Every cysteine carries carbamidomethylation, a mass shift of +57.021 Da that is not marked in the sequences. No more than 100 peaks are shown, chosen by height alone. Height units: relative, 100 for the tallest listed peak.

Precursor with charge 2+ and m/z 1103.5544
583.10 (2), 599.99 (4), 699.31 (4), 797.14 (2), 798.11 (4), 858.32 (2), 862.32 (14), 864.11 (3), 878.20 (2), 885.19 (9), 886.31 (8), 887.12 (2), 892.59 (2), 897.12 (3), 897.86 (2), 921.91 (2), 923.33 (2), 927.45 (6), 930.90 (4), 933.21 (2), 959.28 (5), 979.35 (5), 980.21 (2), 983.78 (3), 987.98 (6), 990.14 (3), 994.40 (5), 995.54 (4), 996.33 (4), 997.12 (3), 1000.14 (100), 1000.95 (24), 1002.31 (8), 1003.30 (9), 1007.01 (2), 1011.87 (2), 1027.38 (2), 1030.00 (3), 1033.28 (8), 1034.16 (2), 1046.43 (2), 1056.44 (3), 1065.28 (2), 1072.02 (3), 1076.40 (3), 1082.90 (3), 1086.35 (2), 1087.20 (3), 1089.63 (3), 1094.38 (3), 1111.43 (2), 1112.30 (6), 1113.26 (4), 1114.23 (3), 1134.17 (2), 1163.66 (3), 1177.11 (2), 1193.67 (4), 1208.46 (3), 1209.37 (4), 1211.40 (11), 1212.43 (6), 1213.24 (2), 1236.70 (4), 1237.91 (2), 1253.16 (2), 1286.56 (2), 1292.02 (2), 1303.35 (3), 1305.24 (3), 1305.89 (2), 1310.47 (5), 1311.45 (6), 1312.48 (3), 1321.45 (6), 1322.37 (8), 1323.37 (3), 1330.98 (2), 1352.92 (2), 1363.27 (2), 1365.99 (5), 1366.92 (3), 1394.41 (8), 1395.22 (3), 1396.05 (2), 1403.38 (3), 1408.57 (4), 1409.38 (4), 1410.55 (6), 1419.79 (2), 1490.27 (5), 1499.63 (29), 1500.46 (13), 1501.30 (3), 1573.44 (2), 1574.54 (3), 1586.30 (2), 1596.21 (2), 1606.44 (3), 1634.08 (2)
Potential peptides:
  DSPNGYYVVVGGISPTPLGEGK, secure, 99%
PTMs: none | Chemical formula: C99H152N24O33 | Explained intensity: 13% | Observed mass: 2205.094 Da | Order taken from the database: D1-V8, P15-K22
Explained peaks: 583.10 y6-NH3, 885.19 y9, 1112.30 y12, 1113.26 y12 13C, 1208.46 b12, 1211.40 y13, 1212.43 y13 13C, 1303.35 b13-H2O, 1310.47 y14, 1321.45 b13, 1408.57 b14, 1409.38 b14 13C

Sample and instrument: The sample derives from Ceratopteris richardii. Sample conditions: run type: fraction series; material: frond extract; extract: native extract, size exclusion chromatography. The proteins had been digested by trypsin. Instrument: Orbitrap Fusion. Low-resolution MS/MS; allow 0.5 m/z on fragment masses.